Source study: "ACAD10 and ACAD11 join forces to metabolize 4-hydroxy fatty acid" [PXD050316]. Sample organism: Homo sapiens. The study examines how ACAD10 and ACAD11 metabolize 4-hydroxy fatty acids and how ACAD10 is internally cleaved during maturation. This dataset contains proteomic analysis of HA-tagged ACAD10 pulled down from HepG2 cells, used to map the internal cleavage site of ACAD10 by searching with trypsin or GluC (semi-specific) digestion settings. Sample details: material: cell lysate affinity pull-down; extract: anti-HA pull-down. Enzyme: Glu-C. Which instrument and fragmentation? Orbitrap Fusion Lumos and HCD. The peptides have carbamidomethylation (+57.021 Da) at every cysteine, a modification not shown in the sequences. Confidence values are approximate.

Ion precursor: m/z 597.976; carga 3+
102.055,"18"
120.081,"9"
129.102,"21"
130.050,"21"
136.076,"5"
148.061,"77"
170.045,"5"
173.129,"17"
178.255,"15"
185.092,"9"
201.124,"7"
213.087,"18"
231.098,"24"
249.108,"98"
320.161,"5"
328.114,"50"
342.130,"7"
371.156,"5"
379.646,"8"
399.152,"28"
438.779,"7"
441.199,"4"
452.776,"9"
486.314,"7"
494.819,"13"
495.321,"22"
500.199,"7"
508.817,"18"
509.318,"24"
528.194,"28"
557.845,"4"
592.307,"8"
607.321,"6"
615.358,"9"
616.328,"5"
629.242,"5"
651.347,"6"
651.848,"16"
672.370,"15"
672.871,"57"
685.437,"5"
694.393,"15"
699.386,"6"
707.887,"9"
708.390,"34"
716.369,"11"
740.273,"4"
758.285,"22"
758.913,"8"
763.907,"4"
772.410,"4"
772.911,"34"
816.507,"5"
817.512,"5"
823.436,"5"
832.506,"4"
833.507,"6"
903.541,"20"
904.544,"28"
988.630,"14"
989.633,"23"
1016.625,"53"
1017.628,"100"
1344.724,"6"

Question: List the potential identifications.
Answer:
1. SLKRVTFALPDDAETE - very high, 99%

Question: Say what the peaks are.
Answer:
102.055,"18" [E immonium]
120.081,"9" [F immonium]
129.102,"21" [unassigned]
130.050,"21" [y(1)-H2O+]
136.076,"5" [unassigned]
148.061,"77" [y(1)+]
170.045,"5" [unassigned]
173.129,"17" [a(2)+]
178.255,"15" [unassigned]
185.092,"9" [unassigned]
201.124,"7" [b(2)+]
213.087,"18" [unassigned]
231.098,"24" [y(2)-H2O+]
249.108,"98" [y(2)+]
320.161,"5" [internal-TFA]
328.114,"50" [internal-PDD]
342.130,"7" [unassigned]
371.156,"5" [unassigned]
379.646,"8" [unassigned]
399.152,"28" [internal-PDDA]
438.779,"7" [unassigned]
441.199,"4" [internal-LPDD]
452.776,"9" [unassigned]
486.314,"7" [unassigned]
494.819,"13" [unassigned]
495.321,"22" [unassigned]
500.199,"7" [unassigned]
508.817,"18" [b(9)++]
509.318,"24" [unassigned]
528.194,"28" [internal-PDDAE]
557.845,"4" [unassigned]
592.307,"8" [unassigned]
607.321,"6" [unassigned]
615.358,"9" [unassigned]
616.328,"5" [unassigned]
629.242,"5" [internal-PDDAET]
651.347,"6" [unassigned]
651.848,"16" [unassigned]
672.370,"15" [b(12)++]
672.871,"57" [unassigned]
685.437,"5" [b(6)+]
694.393,"15" [unassigned]
699.386,"6" [unassigned]
707.887,"9" [b(13)++]
708.390,"34" [unassigned]
716.369,"11" [unassigned]
740.273,"4" [unassigned]
758.285,"22" [y(7)-H2O+]
758.913,"8" [unassigned]
763.907,"4" [unassigned]
772.410,"4" [b(14)++]
772.911,"34" [unassigned]
816.507,"5" [unassigned]
817.512,"5" [unassigned]
823.436,"5" [unassigned]
832.506,"4" [b(7)+]
833.507,"6" [unassigned]
903.541,"20" [b(8)+]
904.544,"28" [unassigned]
988.630,"14" [a(9)+]
989.633,"23" [unassigned]
1016.625,"53" [b(9)+]
1017.628,"100" [unassigned]
1344.724,"6" [unassigned]

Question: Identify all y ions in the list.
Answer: y1 and y2.

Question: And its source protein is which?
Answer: U3 small nucleolar ribonucleoprotein protein MPP10 (MPHOSPH10, O00566), residues 327 to 342.